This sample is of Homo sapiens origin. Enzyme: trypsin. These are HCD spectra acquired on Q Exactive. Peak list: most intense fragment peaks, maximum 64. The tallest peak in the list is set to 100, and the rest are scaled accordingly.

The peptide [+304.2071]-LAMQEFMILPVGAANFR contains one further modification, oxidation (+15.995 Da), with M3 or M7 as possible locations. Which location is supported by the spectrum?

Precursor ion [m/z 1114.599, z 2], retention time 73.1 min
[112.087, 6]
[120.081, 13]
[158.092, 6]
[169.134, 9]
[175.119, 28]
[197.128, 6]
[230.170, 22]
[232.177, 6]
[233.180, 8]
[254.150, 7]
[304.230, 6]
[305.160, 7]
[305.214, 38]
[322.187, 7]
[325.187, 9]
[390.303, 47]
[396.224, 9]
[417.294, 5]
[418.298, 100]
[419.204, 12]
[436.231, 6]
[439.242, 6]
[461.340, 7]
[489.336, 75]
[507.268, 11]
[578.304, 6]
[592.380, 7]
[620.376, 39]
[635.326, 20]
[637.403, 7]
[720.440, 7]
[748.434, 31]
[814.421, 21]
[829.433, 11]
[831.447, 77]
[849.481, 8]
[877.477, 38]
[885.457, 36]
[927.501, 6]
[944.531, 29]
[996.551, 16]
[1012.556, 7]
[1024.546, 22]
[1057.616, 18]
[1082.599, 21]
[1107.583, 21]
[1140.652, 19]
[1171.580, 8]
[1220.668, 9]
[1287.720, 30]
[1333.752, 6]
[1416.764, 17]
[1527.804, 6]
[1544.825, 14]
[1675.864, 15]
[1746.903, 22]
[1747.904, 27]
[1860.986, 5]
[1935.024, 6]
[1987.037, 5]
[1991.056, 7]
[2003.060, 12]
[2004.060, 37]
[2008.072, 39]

Fits M7, not M3: b3 at 620.376, b4 at 748.434 and b5 at 877.477. The modification is placed on M7, which gives [+304.2071]-LAMQEFM[+15.9949]ILPVGAANFR.

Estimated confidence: confident, 99%
Interpreted peaks:
- imm. R-NH3, 112.087
- imm. F, 120.081
- y1-NH3, 158.092
- int(PV-CO), 169.134
- y1, 175.119
- int(PV), 197.128
- int(PVG), 254.150
- y2-NH3, 305.160
- tag ion, 305.214
- y2, 322.187
- int(PVGA), 325.187
- a1, 390.303
- int(PVGAA), 396.224
- b1, 418.298
- y3-NH3, 419.204
- y3, 436.231
- a2, 461.340
- b2, 489.336
- y4, 507.268
- y5, 578.304
- a3, 592.380
- b3, 620.376
- y6, 635.326
- a4, 720.440
- b4, 748.434
- y8-NH3, 814.421
- y8, 831.447
- a5, 849.481
- b5, 877.477
- y9-NH3, 927.501
- y9, 944.531
- a6, 996.551
- b6, 1024.546
- y10, 1057.616
- precursor-CH4SO++, 1082.599
- b7-CH4SO, 1107.583
- y11-CH4SO, 1140.652
- b7, 1171.580
- b8-CH4SO, 1220.668
- y12-CH4SO, 1287.720
- b9-CH4SO, 1333.752
- y13-CH4SO, 1416.764
- y14-CH4SO, 1544.825
- y15-CH4SO, 1675.864
- y16-CH4SO, 1746.903
- y16-CH4SO isotope, 1747.904